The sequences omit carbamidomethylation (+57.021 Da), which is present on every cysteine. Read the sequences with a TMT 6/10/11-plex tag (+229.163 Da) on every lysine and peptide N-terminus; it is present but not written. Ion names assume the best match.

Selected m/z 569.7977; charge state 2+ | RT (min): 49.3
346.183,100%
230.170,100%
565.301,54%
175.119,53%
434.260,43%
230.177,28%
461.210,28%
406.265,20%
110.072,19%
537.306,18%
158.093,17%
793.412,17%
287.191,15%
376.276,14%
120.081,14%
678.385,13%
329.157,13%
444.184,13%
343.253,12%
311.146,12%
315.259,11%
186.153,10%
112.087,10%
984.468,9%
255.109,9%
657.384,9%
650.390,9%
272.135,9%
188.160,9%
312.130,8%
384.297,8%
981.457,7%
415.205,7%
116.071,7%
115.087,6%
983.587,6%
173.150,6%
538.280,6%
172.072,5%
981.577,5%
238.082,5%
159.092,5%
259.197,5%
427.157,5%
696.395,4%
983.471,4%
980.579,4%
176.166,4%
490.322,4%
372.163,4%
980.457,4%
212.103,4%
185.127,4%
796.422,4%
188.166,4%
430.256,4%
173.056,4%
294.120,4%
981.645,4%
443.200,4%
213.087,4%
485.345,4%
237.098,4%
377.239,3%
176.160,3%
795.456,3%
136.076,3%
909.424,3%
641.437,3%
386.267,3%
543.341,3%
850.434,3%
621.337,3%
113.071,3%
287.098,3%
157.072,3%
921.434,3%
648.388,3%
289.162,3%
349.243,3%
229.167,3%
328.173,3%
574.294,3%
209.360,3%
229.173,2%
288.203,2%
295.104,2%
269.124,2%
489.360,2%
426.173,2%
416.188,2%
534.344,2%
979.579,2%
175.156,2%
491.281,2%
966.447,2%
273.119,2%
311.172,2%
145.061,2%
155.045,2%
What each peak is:
- y1, 175.119
- y2, 289.162
- y3, 346.183
- y4, 461.210
- y5, 574.294
- b1, 287.191
- b2, 434.260
- b3, 565.301
- b4, 678.385
- b5, 793.412
- b6, 850.434
- y1-17, 158.093
- y2-17, 272.135
- y3-18, 328.173
- y3-17, 329.157
- y4-18, 443.200
- y4-17, 444.184
- a1, 259.197
- a2, 406.265
- a3, 537.306
- a4, 650.390
- int N[Deamidated]G-28, 145.061
- int GN, 172.072
- int N[Deamidated]G, 173.056
- int N[Deamidated]GN, 287.098
- imm R-17, 112.087
- imm F, 120.081
- cleaved tag, 230.170
Sequences that fit: {"GFMIN[Deamidated]GNR": "99%"}
Chemical formula: C46[13C]4H80N13[15N]O14S
Precursor error: +0.4 ppm
Taxon: Homo sapiens
Residues the ladder does not order: none

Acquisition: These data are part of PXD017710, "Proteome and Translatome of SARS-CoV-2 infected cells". The sample originates from Homo sapiens. Protein cleavage by trypsin. Instrument: Q Exactive HF (fragmentation by HCD).